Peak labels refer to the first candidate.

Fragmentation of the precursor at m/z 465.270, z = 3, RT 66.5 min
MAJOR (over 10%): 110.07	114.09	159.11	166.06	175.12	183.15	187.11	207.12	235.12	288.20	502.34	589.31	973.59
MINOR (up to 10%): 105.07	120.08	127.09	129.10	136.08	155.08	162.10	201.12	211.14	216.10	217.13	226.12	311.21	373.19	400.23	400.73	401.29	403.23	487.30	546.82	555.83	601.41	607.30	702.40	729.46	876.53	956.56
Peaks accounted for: y1 +R 175.12, y2 +L 288.20, y3 +L 401.29, y4 +T 502.34, y5 +V 601.41, y6 +Q 729.46, y7 +F 876.53, y8 +P 973.59, y8^2 487.30, y9^2 +H 555.83, b2 +SV 187.11, y8-NH3 956.56, y9-H2O^2 546.82, a2 159.11, internal VT 201.12, internal PH-CO 207.12, internal PH 235.12, internal PFQ 373.19, internal PHPFQ 607.30, Imm-H 110.07, Imm-F 120.08
What it could be: {"SVPHPFQVTLLR": 0.99}
Chemical formula: C65H104N18O16
Monoisotopic mass: 1392.7878 Da
Backbone bonds with an ion: 10 of 11
Species: Homo sapiens

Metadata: The sample was obtained from Homo sapiens. The data were collected using HCD fragmentation.